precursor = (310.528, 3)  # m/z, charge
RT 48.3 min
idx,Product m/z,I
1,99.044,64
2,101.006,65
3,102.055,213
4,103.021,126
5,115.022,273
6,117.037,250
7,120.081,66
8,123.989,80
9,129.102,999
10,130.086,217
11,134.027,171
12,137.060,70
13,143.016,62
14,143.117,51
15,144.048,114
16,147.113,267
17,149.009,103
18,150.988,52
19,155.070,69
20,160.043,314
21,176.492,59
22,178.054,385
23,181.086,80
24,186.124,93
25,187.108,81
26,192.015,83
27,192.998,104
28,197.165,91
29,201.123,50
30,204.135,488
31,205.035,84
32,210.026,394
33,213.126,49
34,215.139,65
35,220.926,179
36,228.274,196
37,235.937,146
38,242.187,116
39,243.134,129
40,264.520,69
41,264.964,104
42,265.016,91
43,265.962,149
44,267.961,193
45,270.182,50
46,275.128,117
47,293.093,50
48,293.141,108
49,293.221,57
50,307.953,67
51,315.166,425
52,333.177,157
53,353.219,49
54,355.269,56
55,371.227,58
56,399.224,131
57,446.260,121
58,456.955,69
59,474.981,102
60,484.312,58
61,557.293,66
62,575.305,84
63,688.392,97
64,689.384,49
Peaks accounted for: {"y1 +K": 147.113, "y2 +G": 204.135, "y3 +E": 333.177, "y4 +L": 446.260, "y5 +E": 575.305, "y6 +L": 688.392, "b2 +LK": 242.187, "b3 +L": 355.269, "b4 +E": 484.312, "y1-H2O": 129.102, "y1-NH3": 130.086, "y2-H2O": 186.124, "y2-NH3": 187.108, "y3-H2O": 315.166, "y5-H2O": 557.293, "internal KLE-H2O": 353.219, "internal KLE": 371.227, "Imm-E": 102.055}
Top hit: LKLELEGK (99%)
Theoretical neutral mass: 928.5593 Da
Share of listed intensity explained: 40%
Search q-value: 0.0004
Neutral mass: 928.562 Da
Stretches of unproven order: L1-K2

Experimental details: Sample source (organism): Temnothorax nylanderi. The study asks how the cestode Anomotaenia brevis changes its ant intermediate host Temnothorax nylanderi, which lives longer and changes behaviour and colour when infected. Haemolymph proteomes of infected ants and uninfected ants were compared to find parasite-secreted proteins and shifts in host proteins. Proteins were cut into peptides with trypsin. Which instrument and fragmentation? Q Exactive HF and HCD.